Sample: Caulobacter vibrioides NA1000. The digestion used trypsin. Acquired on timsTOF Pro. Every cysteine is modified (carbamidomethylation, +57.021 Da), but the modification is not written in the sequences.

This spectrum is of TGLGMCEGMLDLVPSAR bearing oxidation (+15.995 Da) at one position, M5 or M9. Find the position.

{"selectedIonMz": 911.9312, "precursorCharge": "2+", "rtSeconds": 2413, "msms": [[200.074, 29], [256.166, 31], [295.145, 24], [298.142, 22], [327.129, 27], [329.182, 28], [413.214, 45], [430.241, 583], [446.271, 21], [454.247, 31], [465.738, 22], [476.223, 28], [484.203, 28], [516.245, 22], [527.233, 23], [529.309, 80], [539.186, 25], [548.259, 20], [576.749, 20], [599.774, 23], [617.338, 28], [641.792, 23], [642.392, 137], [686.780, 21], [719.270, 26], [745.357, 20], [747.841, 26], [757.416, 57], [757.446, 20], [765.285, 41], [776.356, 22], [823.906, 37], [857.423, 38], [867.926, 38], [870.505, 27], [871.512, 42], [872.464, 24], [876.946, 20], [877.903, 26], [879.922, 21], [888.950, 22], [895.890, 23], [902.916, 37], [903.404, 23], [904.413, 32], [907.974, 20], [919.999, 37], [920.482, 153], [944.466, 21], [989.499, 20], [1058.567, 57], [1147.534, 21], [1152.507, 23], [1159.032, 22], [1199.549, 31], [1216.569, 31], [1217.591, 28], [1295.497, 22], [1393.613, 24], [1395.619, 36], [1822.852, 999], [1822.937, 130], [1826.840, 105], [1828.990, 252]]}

M5 accounts for b7 at 765.285 and y10 at 1058.567, which M9 cannot do. Site = M5; peptide = TGLGM(ox)CEGMLDLVPSAR.

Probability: 99%
Ions assigned: 1822.852 -> parent; 430.241 -> y4; 642.392 -> y6; 529.309 -> y5; 757.416 -> y7; 1058.567 -> y10; 413.214 -> y4-NH3; 765.285 -> b7; 902.916 -> parent-H2O(2+); 329.182 -> b4; 870.505 -> y8; 747.841 -> y13(2+); 1393.613 -> b13; 776.356 -> y14(2+)